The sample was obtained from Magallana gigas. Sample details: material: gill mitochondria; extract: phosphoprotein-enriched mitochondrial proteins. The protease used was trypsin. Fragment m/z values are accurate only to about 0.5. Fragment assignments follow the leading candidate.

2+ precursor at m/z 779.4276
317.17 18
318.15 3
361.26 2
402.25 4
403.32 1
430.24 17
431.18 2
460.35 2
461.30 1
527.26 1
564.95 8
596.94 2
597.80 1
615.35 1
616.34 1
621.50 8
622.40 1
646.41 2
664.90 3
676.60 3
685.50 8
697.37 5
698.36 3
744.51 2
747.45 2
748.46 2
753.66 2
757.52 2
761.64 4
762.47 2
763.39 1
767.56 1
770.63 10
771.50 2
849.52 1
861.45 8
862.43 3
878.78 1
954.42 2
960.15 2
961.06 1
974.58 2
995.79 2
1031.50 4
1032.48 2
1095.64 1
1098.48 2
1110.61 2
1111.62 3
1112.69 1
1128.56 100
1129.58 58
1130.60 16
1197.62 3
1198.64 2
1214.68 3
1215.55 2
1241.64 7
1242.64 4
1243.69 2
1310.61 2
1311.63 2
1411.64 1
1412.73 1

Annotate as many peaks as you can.
* 361.26 = y3
* 460.35 = y4
* 646.41 = y5
* 747.45 = y6
* 861.45 = y7
* 1031.50 = y9
* 1128.56 = y10
* 564.95 = y10++
* 1241.64 = y11
* 621.50 = y11++
* 685.50 = y12++
* 317.17 = b3
* 430.24 = b4
* 697.37 = b7
* 1098.48 = b10
* 1197.62 = b11
* 1310.61 = b12
* 1110.61 = y10-H2O
* 1111.62 = y10-NH3
* 402.25 = a4
* 770.63 = p-H2O++
* 862.43 = y7 M+1
* 1032.48 = y9 M+1
* 1112.69 = y10-NH3 M+1
* 1129.58 = y10 M+1
* 1198.64 = b11 M+1
* 1242.64 = y11 M+1

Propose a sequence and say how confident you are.
* GMQLPGLNTWVLTK (prob. 99%)